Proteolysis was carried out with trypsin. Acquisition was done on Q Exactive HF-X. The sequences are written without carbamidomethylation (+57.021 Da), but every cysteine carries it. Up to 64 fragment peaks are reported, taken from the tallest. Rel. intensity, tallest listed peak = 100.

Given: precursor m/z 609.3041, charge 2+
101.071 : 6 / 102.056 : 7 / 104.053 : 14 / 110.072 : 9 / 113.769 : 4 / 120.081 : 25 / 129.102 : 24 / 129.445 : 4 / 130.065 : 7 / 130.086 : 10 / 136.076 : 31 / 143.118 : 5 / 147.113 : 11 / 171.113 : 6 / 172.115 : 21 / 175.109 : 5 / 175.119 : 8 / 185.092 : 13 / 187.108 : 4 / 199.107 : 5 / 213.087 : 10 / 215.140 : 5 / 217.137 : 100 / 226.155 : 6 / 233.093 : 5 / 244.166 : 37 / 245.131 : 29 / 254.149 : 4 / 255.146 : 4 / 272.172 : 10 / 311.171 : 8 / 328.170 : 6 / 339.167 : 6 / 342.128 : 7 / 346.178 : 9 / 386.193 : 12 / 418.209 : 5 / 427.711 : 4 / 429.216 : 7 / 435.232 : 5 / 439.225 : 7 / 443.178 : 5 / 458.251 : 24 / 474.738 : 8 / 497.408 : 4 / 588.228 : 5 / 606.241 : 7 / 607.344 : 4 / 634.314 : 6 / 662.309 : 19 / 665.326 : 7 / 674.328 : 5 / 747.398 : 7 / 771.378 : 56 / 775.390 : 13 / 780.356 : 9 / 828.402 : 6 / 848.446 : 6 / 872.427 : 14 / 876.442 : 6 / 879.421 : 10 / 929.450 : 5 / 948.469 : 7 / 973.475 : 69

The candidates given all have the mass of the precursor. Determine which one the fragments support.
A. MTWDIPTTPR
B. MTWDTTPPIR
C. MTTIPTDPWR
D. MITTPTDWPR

The answer is D.

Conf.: near certain
Peak assignments:
* 217.14 = a2
* 973.48 = y8
* 771.38 = y6
* 245.13 = b2
* 458.25 = y3
* 872.43 = y7
* 104.05 = imm(M)
* 386.19 = y6(2+)
* 272.17 = y2
* 346.18 = b3
* 175.12 = y1
* 429.22 = b4-H2O
* 328.17 = b3-H2O
* 171.11 = int. TP-CO
* 674.33 = y5
* 199.11 = int. TP
* 215.14 = int. IT
* 255.15 = y2-NH3
* 427.71 = y7-H2O(2+)